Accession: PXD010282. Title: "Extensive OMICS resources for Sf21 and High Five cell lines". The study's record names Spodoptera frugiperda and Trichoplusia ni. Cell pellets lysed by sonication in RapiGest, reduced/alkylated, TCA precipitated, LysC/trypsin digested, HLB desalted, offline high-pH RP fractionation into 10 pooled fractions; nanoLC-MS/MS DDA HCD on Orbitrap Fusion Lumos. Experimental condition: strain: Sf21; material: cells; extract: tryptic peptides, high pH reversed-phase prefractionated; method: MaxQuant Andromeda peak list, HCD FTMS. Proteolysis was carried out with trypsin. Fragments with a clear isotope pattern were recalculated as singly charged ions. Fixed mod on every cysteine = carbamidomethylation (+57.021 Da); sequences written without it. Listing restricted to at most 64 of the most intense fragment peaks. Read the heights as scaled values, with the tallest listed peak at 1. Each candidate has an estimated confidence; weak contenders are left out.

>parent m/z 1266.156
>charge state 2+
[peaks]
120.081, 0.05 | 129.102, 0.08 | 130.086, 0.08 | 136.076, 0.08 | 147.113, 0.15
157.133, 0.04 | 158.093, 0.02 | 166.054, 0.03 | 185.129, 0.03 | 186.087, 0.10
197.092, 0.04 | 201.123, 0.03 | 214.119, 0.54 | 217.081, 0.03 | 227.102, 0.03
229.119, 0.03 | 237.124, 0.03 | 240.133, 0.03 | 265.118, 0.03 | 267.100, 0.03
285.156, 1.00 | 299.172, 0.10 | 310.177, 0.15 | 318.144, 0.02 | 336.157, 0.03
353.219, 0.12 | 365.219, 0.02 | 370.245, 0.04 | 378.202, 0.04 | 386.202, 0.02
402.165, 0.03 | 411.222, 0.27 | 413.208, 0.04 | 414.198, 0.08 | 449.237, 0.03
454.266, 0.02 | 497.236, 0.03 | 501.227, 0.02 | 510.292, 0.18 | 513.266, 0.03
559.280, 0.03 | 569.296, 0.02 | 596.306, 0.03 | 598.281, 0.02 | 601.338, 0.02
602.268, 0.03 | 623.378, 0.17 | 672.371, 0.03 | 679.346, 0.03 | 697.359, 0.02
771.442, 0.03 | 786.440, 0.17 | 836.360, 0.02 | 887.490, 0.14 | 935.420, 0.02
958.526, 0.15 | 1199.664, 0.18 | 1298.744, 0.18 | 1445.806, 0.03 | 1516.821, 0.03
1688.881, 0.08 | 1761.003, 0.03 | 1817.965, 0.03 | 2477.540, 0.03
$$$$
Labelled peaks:
120.081,imm F
129.102,y(1)-H2O+
130.086,y(1)-NH3+
136.076,imm Y
147.113,y(1)+
157.133,internal AI-CO
158.093,internal NA-CO
185.129,internal AI
186.087,internal NA
197.092,b(2)-NH3+
201.123,internal VT
214.119,b(2)+
217.081,internal DT
229.119,internal ID
237.124,internal TY-CO
265.118,internal TY
285.156,b(3)+
299.172,internal NAI
310.177,y(2)+
318.144,internal ATY-H2O
336.157,internal ATY
378.202,internal TYL
411.222,y(3)+
414.198,internal NAID
449.237,internal LATY
510.292,y(4)+
513.266,b(5)+
596.306,b(6)-H2O+
623.378,y(5)+
697.359,b(7)-H2O+
786.440,y(6)+
887.490,y(7)+
958.526,y(8)+
1199.664,y(11)+
1298.744,y(12)+
1445.806,y(13)+
1688.881,y(16)+
Assignment: VNAIDTTGAGDAFVGALATYLVTYK (confident)
Modified residues: none | Formula: C115H179N27O37 | Theoretical neutral mass: 2530.2955 Da | Stretches of unproven order: V1-N2, I4-D5, T6-A9, G10-A12, G15-L17